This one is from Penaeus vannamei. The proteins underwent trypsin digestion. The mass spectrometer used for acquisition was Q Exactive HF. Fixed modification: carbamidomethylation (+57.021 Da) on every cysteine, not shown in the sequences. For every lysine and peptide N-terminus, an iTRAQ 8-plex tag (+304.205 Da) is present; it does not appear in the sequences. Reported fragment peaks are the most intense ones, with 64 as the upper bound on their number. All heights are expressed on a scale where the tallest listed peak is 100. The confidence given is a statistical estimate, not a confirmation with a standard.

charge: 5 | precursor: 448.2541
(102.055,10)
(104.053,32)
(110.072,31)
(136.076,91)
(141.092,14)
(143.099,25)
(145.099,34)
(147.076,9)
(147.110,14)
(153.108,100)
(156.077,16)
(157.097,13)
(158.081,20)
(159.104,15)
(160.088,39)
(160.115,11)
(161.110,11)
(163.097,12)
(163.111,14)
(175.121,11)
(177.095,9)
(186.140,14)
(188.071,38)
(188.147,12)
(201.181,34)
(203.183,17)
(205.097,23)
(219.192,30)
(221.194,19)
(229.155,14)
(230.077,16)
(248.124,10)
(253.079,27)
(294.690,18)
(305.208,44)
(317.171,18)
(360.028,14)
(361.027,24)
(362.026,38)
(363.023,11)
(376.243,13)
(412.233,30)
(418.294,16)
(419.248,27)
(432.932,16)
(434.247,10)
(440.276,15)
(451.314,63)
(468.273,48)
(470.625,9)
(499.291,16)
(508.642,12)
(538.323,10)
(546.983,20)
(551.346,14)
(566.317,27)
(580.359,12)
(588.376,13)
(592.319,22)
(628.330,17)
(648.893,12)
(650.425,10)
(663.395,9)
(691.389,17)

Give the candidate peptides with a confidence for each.
YMDNIFKEHK
Confidence: 99%

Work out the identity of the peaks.
102.055 is Imm-E; 104.053 is Imm-M; 110.072 is Imm-H; 136.076 is Imm-Y; 294.690 is y2(2+); 305.208 is whole tag; 432.932 is y5(3+); 440.276 is a1; 451.314 is y1; 468.273 is b1; 470.625 is y6(3+); 508.642 is y7(3+); 546.983 is y8(3+); 588.376 is y2; 648.893 is y5(2+)

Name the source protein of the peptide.
Hemocyanin subunit L2 (C7M84_018733, A0A423SGU8), residues 50 to 59; it is shared, with other genes numbering 28.

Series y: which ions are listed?
y1, y2, y5, y6, y7 and y8.